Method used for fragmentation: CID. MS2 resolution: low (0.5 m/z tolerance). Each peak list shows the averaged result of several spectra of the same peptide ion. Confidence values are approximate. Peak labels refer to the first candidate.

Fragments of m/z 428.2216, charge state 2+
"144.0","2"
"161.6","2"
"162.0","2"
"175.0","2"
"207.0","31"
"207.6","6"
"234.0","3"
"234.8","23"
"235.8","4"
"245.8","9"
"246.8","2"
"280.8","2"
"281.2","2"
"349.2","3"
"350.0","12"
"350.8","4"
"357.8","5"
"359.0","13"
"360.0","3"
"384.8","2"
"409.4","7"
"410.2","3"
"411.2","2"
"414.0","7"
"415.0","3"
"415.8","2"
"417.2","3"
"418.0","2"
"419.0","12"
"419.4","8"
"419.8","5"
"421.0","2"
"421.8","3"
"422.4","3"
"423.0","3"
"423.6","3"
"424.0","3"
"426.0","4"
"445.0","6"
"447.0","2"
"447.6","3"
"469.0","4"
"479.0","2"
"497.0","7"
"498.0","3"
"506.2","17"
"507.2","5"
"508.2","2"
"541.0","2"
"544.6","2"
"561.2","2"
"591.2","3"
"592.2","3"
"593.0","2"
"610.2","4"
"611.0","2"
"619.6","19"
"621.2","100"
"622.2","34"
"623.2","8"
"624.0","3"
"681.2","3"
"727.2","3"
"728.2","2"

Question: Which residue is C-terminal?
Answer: R = arginine.

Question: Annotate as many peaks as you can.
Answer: y1 (175.0) | y2 (245.8) | y3 (359.0) | y4 (506.2) | y5 (621.2) | b2 (234.8) | b3 (350.0) | b4 (497.0) | b5 (610.2) | b6 (681.2) | b4-H2O (479.0) | a2 (207.0) | prec-H2O++ (419.0) | y3 isotope (360.0) | b4 isotope (498.0) | y4 isotope (507.2) | y5 isotope (622.2)

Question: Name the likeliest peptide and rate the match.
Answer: SFDFIAR
Estimated confidence: 99%

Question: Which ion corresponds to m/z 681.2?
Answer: m/z 681.2 is identified as b6, representing the first 6 residues (SFDFIA), charge 1+.

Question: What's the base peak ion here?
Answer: It is y5 at m/z 621.2: the last 5 residues (DFIAR), charge 1+.

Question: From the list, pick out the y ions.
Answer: y1, y2, y3, y4 and y5.